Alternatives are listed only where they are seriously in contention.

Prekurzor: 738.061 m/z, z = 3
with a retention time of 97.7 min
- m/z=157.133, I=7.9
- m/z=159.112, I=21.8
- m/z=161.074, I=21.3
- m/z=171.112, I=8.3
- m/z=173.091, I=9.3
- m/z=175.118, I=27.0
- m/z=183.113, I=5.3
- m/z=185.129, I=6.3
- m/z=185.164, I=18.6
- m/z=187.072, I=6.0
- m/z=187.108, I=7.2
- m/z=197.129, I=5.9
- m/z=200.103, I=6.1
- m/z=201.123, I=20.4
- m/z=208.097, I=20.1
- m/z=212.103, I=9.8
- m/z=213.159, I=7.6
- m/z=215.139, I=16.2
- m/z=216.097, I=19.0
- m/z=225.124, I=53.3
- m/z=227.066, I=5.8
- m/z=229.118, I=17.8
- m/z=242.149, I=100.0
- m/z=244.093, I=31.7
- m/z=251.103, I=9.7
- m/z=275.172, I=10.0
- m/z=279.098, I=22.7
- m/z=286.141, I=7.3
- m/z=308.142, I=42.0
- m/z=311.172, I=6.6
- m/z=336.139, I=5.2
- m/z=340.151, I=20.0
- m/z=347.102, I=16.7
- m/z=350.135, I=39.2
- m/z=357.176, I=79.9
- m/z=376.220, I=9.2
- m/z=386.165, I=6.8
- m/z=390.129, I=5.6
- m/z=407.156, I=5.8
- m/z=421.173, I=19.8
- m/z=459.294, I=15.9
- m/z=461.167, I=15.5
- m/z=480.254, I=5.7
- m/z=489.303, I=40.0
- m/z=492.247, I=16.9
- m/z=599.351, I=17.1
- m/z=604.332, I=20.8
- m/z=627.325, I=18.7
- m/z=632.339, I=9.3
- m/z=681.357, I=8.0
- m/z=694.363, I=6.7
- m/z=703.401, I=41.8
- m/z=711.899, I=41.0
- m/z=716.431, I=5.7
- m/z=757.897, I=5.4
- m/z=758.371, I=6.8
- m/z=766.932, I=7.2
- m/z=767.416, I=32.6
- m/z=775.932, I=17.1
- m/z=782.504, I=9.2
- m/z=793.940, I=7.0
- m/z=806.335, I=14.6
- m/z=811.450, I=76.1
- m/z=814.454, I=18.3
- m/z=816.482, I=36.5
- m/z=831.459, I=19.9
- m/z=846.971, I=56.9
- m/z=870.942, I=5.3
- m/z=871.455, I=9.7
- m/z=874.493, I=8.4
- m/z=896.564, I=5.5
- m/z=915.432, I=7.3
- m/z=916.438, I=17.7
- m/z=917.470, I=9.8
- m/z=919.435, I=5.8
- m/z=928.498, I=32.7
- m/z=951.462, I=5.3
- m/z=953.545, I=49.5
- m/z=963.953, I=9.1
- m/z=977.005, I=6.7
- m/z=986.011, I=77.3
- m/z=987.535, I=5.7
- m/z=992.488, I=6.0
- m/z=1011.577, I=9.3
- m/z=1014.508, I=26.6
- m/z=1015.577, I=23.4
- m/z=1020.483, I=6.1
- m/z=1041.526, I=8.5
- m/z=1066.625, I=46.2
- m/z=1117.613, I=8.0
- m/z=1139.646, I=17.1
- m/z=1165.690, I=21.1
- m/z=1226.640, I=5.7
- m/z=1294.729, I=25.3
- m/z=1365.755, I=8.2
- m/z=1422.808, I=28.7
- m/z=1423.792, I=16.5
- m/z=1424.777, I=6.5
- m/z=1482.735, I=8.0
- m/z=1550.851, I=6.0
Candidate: LQDYAAQGAEVLHLVDLTGAK, probability 0.99
PTMs: none
Share of listed intensity explained: 64%
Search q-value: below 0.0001
From protein: 1-(5-phosphoribosyl)-5-[(5-phosphoribosylamino)methylideneamino] imidazole-4-carboxamide isomerase (hisA, Q9S5G4)
Position in protein: 35-55
Measured neutral mass: 2211.161 Da
Residues whose order the peaks leave open: L1-Q2, G19-K21
Annotated peaks: y3 at 275.172, y4 at 376.220, y5 at 489.303, y6 at 604.332, y7 at 703.401, y8 at 816.482, y9 at 953.545, y10 at 1066.625, y11 at 1165.690, y12 at 1294.729, y13 at 1365.755, y14 at 1422.808, y14++ at 711.899, y15 at 1550.851, y15++ at 775.932, y16++ at 811.450, y17++ at 846.971, y18++ at 928.498, y19++ at 986.011, b2 at 242.149, b3 at 357.176, y2-NH3 at 201.123, y15-H2O++ at 766.932, y15-NH3++ at 767.416, y19-H2O++ at 977.005, y20-NH3++ at 1041.526, b2-NH3 at 225.124, b3-NH3 at 340.151, internal VL-CO at 185.164, internal LT-H2O at 197.129, internal AQ at 200.103, internal VL at 213.159, internal LT at 215.139, internal QD-CO at 216.097, internal EV at 229.118, internal QD at 244.093, internal DY-CO at 251.103, internal DY at 279.098, internal DYA at 350.135, internal QGAE at 386.165, internal QDY at 407.156, internal DYAA at 421.173

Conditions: This one is from Escherichia coli. Benchmark for protein-based stable isotope probing (Protein-SIP) algorithms. Escherichia coli was grown to near-complete labeling on M9 glucose in which 1% or 10% of the glucose was single-carbon (13C2) or fully labeled (13C1-6) 13C glucose, in triplicate cultures. Labeled cells were then mixed with unlabeled cells at fixed ratios (50% to 99% unlabeled) to test quantification of partial labeling. Conditions of this sample: strain: K-12; material: cell pellet; medium: M9 minimal medium with glucose. The digest was prepared with trypsin. Mass spectrometer: Q Exactive Plus. Fragmentation method: HCD.